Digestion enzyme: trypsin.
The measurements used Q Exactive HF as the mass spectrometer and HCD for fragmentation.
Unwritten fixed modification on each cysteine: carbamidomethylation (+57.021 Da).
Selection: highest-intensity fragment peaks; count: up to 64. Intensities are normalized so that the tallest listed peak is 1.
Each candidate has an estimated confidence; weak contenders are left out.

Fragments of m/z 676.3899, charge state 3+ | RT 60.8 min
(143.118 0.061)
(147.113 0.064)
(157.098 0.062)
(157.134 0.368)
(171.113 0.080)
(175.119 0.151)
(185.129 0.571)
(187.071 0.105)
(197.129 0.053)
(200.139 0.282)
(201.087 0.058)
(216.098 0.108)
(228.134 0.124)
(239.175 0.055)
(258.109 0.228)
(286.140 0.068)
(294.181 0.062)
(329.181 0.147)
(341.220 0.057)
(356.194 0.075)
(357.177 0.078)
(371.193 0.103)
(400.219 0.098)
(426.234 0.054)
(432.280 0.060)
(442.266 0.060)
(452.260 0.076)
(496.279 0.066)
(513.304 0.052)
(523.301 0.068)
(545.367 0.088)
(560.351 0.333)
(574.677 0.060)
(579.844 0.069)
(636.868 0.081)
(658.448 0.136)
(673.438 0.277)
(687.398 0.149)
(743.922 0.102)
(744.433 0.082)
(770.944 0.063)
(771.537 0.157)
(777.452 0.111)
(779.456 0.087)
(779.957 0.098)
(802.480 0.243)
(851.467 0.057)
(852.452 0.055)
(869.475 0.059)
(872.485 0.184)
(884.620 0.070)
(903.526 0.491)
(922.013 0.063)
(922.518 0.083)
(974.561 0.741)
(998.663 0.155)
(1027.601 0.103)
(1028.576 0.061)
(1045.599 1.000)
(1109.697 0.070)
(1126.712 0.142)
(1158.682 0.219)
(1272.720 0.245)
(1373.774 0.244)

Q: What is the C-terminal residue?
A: Arginine, written R.

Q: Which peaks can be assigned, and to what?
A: 175.119 -> y1 +R; 560.351 -> y5; 673.438 -> y6 +I; 802.480 -> y7 +E; 903.526 -> y8 +T; 452.260 -> y8(2+); 974.561 -> y9 +A; 1045.599 -> y10 +A; 523.301 -> y10(2+); 1158.682 -> y11 +L; 579.844 -> y11(2+); 1272.720 -> y12 +N; 636.868 -> y12(2+); 1373.774 -> y13 +T; 687.398 -> y13(2+); 743.922 -> y14(2+) +L; 779.456 -> y15(2+) +A; 872.485 -> y17(2+) +GE; 922.013 -> y18(2+) +V; 185.129 -> b2 +LA; 341.220 -> b4 +VG; 869.475 -> b9; 200.139 -> y3-NH3(2+); 1027.601 -> y10-H2O; 1028.576 -> y10-NH3; 770.944 -> y15-NH3(2+); 851.467 -> b9-H2O; 852.452 -> b9-NH3; 157.134 -> a2; 143.118 -> AV-CO internal; 157.098 -> VG internal; 171.113 -> AV internal; 187.071 -> GE internal; 201.087 -> EA internal; 216.098 -> TN internal; 228.134 -> NL internal; 258.109 -> GEA internal; 286.140 -> VGE internal; 329.181 -> LTN internal; 357.177 -> AVGE internal; 371.193 -> GEAL internal; 400.219 -> ALTN internal; 442.266 -> LTNL internal; 779.957 -> y15(2+) iso1; 922.518 -> y18(2+) iso1

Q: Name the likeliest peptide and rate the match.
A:
#1 LAVGEALTNLAATEIGSLKR [99%]

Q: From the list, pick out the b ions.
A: b2, b4 and b9.

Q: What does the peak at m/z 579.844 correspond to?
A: m/z 579.844 is due to y11(2+), that is, the last 11 residues (LAATEIGSLKR), charge 2+.

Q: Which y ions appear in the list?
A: y1, y5, y6, y7, y8, y9, y10, y11, y12, y13, y14, y15, y17 and y18.

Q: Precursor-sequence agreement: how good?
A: The m/z should be 676.3880 in theory, so the error is +2.8 ppm.